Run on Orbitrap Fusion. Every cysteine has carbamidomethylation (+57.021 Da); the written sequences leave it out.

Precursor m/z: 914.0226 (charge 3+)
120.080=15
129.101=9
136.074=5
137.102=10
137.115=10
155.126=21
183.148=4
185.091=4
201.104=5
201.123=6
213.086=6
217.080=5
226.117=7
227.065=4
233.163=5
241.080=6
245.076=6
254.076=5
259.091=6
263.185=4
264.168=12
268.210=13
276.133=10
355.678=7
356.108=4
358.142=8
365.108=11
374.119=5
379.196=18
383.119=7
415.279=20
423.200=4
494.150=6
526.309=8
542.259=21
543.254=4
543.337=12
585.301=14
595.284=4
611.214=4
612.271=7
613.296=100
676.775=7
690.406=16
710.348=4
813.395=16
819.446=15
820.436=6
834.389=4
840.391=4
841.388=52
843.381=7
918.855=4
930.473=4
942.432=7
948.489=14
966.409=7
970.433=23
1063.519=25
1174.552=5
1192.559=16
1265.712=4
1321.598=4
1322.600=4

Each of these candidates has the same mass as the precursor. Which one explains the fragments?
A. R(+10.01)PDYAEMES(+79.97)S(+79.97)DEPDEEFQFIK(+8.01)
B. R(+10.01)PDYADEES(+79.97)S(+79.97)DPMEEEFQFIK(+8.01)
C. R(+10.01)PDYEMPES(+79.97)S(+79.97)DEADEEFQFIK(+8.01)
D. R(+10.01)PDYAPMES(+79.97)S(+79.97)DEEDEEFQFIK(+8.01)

Select D (R(+10.01)PDYAPMES(+79.97)S(+79.97)DEEDEEFQFIK(+8.01)). Number of matched b and y ions: 12 for A, 11 for B, 11 for C and 18 for D.

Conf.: very strong
Labelled peaks: 613.296 b5; 841.388 b7; 1063.519 y8; 970.433 b8; 155.126 y1; 542.259 b4; 415.279 y3; 379.196 b3; 690.406 y5; 813.395 a7; 1192.559 y9; 819.446 y6; 120.080 immonium F; 948.489 y7; 585.301 a5; 268.210 y2; 264.168 b2; 543.337 y4; 137.115 y1-H2O; 276.133 int(FQ); 358.142 int(PME); 526.309 y4-NH3; 355.678 b6++; 942.432 a8; 820.436 y6 isotope; 259.091 int(EE); 213.086 int(PD); 245.076 int(DE); 241.080 int(EE-H2O); 136.074 immonium Y; 374.119 int(DEE); 1174.552 y9-H2O; 217.080 int(DE-CO); 1322.600 y10 isotope; 930.473 y7-H2O; 710.348 b6; 185.091 int(PD-CO); 227.065 int(DE-H2O); 423.200 int(FQF); 595.284 b5-H2O; 543.254 b4 isotope; 1321.598 y10; 356.108 int(DEE-H2O)